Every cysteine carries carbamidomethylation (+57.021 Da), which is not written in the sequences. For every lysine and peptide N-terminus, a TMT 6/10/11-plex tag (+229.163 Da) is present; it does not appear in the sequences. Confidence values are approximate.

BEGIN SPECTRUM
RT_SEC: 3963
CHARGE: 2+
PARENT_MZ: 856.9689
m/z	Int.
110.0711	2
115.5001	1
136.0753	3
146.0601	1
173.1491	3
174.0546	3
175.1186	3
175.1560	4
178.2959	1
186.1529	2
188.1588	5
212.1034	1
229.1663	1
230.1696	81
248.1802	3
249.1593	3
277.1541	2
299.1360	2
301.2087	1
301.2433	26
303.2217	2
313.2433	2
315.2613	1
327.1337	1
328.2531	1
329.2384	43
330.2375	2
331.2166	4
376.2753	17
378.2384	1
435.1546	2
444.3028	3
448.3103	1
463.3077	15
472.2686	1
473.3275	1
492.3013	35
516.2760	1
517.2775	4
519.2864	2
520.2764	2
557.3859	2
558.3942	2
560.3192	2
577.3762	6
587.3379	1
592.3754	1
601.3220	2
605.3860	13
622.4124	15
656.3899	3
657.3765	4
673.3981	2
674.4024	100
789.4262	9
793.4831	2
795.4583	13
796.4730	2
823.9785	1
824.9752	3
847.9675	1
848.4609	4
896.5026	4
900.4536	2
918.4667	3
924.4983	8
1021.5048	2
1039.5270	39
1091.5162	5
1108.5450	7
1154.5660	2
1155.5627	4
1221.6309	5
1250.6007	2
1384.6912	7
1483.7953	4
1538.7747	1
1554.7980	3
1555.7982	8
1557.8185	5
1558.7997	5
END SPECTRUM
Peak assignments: 376.2753 y1, 463.3077 y2, 674.4024 y4, 789.4262 y5, 918.4667 y6, 1108.5450 y7, 1221.6309 y8, 1384.6912 y9, 329.2384 b1, 492.3013 b2, 605.3860 b3, 795.4583 b4, 924.4983 b5, 1039.5270 b6, 560.3192 y3-NH3, 656.3899 y4-H2O, 657.3765 y4-NH3, 900.4536 y6-H2O, 1091.5162 y7-NH3, 301.2433 a1, 896.5026 a5, 847.9675 prec-H2O++, 212.1034 internal PN, 249.1593 internal YL-CO, 277.1541 internal YL, 299.1360 internal PNS, 136.0753 immonium Y, 230.1696 cleaved tag
Possible sequences:
1. VYLW[Trp->Kynurenin]EDPNSK: 90%
Modified residues: oxidation to kynurenine on W4; Monoisotopic mass: 1711.9187 Da; Intensity explained: 76%; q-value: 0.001; From protein: Fatty acid synthase (Fasn, P19096); Location: 958-967; Observed mass: 1711.923 Da

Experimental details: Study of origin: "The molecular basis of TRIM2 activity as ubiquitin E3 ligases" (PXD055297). Species in the dataset: Homo sapiens and Mus musculus. Recorded for this sample: method: TMT isobaric labelling, high pH reversed-phase fractionation, nanoLC-MS/MS DDA; fraction: fraction 3. Digestion enzyme: trypsin. Fragmentation technique: HCD.